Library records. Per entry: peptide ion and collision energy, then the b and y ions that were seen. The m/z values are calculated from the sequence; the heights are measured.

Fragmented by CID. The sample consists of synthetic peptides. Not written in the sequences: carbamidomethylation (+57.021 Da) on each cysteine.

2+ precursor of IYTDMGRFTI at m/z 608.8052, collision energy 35
543.258 100.0 = b9(2+)
940.456 43.0 = y8
552.263 28.0 = y9(2+)
593.341 22.0 = y5
277.155 18.0 = b2
724.381 12.0 = y6
839.408 9.0 = y7
984.461 9.0 = b8
1085.508 9.0 = b9
493.229 8.0 = b4
378.202 7.0 = b3
837.392 7.0 = b7
470.731 5.0 = y8(2+)
233.150 4.0 = y2
624.270 4.0 = b5
1103.519 4.0 = y9
380.218 3.0 = y3
492.734 3.0 = b8(2+)
536.319 3.0 = y4
362.694 2.0 = y6(2+)
419.200 2.0 = b7(2+)
420.208 1.0 = y7(2+)

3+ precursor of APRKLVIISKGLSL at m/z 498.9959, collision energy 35
717.451 100.0 = y7
604.366 97.0 = y6
389.769 78.0 = b7(2+)
665.446 47.0 = b6
446.311 46.0 = b8(2+)
682.443 35.0 = b13(2+)
638.927 31.0 = b12(2+)
830.535 30.0 = y8
333.227 27.0 = b6(2+)
489.827 21.0 = b9(2+)
566.377 20.0 = b5
778.530 14.0 = b7
453.293 13.0 = b4
415.771 12.0 = y8(2+)
517.334 12.0 = y5
553.874 12.0 = b10(2+)
219.134 9.0 = y2
283.692 9.0 = b5(2+)
585.895 9.0 = y11(2+)
582.385 8.0 = b11(2+)
227.150 6.0 = b4(2+)
359.229 6.0 = y7(2+)
712.472 3.0 = y13(2+)
891.614 3.0 = b8
169.097 2.0 = b2
325.198 2.0 = b3
332.218 2.0 = y3
389.239 2.0 = y4
465.305 2.0 = y9(2+)
663.945 2.0 = y12(2+)
929.603 2.0 = y9

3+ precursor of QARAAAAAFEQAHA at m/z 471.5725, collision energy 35
555.252 100.0 = y5
429.733 85.0 = b9(2+)
356.204 81.0 = b3
702.321 75.0 = y6
351.664 71.0 = y6(2+)
711.390 64.0 = b8
607.307 51.0 = y12(2+)
640.353 45.0 = b7
426.210 40.0 = y4
320.680 33.0 = b7(2+)
387.182 23.0 = y7(2+)
494.254 23.0 = b10(2+)
558.283 23.0 = b11(2+)
427.241 20.0 = b4
298.151 19.0 = y3
569.315 19.0 = b6
773.358 16.0 = y7
422.701 12.0 = y8(2+)
593.802 12.0 = b12(2+)
285.161 10.0 = b6(2+)
200.103 8.0 = b2
278.130 8.0 = y5(2+)
662.331 8.0 = b13(2+)
858.458 8.0 = b9
227.114 7.0 = y2
498.278 6.0 = b5
844.395 5.0 = y8
213.608 4.0 = y4(2+)
249.643 4.0 = b5(2+)
458.220 4.0 = y9(2+)
642.826 3.0 = y13(2+)
987.501 1.0 = b10

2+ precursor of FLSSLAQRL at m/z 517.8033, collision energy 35
774.447 100.0 = y7
487.299 56.0 = y4
452.256 46.0 = b8(2+)
261.160 29.0 = b2
416.262 17.0 = y3
548.308 17.0 = b5
600.383 16.0 = y5
687.415 16.0 = y6
288.203 8.0 = y2
348.192 8.0 = b3
387.727 8.0 = y7(2+)
435.224 6.0 = b4
619.345 6.0 = b6
747.404 4.0 = b7
903.505 4.0 = b8
444.269 3.0 = y8(2+)
887.531 2.0 = y8
300.695 1.0 = y5(2+)

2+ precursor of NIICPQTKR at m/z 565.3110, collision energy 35
451.747 100.0 = y7(2+)
789.404 92.0 = y6
629.373 78.0 = y5
902.488 75.0 = y7
228.134 24.0 = b2
341.218 22.0 = b3
395.205 14.0 = y6(2+)
508.289 12.0 = y8(2+)
501.249 11.0 = b4
532.320 5.0 = y4
404.262 4.0 = y3
175.119 3.0 = y1
955.503 3.0 = b8
303.214 2.0 = y2
315.190 2.0 = y5(2+)
827.408 2.0 = b7

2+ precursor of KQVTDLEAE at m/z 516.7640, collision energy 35
814.430 100.0 = b7
885.468 99.0 = b8
443.237 53.0 = b8(2+)
219.098 40.0 = y2
685.388 25.0 = b6
356.229 22.0 = b3
677.299 22.0 = y6
461.224 14.0 = y4
457.277 13.0 = b4
572.304 13.0 = b5
148.060 9.0 = y1
407.719 9.0 = b7(2+)
576.251 9.0 = y5
348.140 8.0 = y3
776.367 7.0 = y7
229.142 2.0 = b4(2+)
257.161 2.0 = b2
343.198 1.0 = b6(2+)

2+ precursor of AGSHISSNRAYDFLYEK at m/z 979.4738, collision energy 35
1259.576 100.0 = b12
699.371 66.0 = y5
906.421 59.0 = b16(2+)
915.444 43.0 = y15(2+)
760.368 42.0 = b14(2+)
841.900 32.0 = b15(2+)
703.826 30.0 = b13(2+)
1519.729 30.0 = b14
1492.707 17.0 = y12
439.219 16.0 = y3
1406.645 16.0 = b13
630.292 14.0 = b12(2+)
1144.549 14.0 = b11
1682.792 14.0 = b15
910.449 12.0 = b9
814.398 10.0 = y6
871.928 9.0 = y14(2+)
943.955 9.0 = y16(2+)
466.241 7.0 = b5
552.303 7.0 = y4
1405.675 5.0 = y11
553.273 4.0 = b6
1048.499 4.0 = y8
1605.791 4.0 = y13
353.157 3.0 = b4
754.348 3.0 = b8
1811.835 3.0 = b16
572.778 2.0 = b11(2+)
803.399 2.0 = y13(2+)
1318.643 2.0 = y10
640.305 1.0 = b7
1204.600 1.0 = y9
1829.882 1.0 = y15

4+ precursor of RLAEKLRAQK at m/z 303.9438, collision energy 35
341.230 100.0 = b3
270.192 90.0 = b2
372.248 80.0 = y6(2+)
356.229 70.0 = b6(2+)
470.272 60.0 = b4
308.200 30.0 = y5(2+)
436.769 30.0 = y7(2+)
472.288 30.0 = y8(2+)
147.113 20.0 = y1
248.501 20.0 = y6(3+)
289.856 20.0 = b7(3+)
299.687 20.0 = b5(2+)
313.535 20.0 = b8(3+)
251.658 10.0 = y4(2+)
291.515 10.0 = y7(3+)

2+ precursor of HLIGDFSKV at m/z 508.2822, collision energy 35
765.414 100.0 = y7
251.150 81.0 = b2
770.383 66.0 = b7
480.282 46.0 = y4
536.283 43.0 = b5
652.330 31.0 = y6
878.498 23.0 = y8
683.351 21.0 = b6
449.743 15.0 = b8(2+)
364.234 13.0 = b3
246.181 9.0 = y2
898.478 8.0 = b8
333.213 5.0 = y3
421.256 2.0 = b4
595.309 2.0 = y5
385.695 1.0 = b7(2+)

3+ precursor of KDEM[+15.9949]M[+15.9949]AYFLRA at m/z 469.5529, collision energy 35
506.309 100.0 = y4
451.175 82.0 = b7(2+)
669.372 38.0 = y5
738.280 36.0 = b6
369.643 33.0 = b6(2+)
359.240 28.0 = y3
334.125 21.0 = b5(2+)
659.302 15.0 = b10(2+)
524.709 14.0 = b8(2+)
335.190 13.0 = y5(2+)
253.658 10.0 = y4(2+)
667.243 10.0 = b5
740.409 7.0 = y6
901.343 7.0 = b7
581.251 6.0 = b9(2+)
246.156 5.0 = y2
370.708 5.0 = y6(2+)
444.226 5.0 = y7(2+)
520.207 5.0 = b4
582.265 3.0 = y9(2+)
639.778 3.0 = y10(2+)
373.172 2.0 = b3
517.744 2.0 = y8(2+)

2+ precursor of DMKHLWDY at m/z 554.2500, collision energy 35
463.713 100.0 = b7(2+)
496.737 52.0 = y7(2+)
625.313 34.0 = b5
811.392 34.0 = b6
182.081 29.0 = y1
297.108 19.0 = y2
406.200 18.0 = b6(2+)
861.425 18.0 = y6
926.419 18.0 = b7
483.187 17.0 = y3
247.075 12.0 = b2
733.330 10.0 = y5
431.216 9.0 = y6(2+)
512.229 4.0 = b4
596.271 3.0 = y4
313.160 1.0 = b5(2+)
375.170 1.0 = b3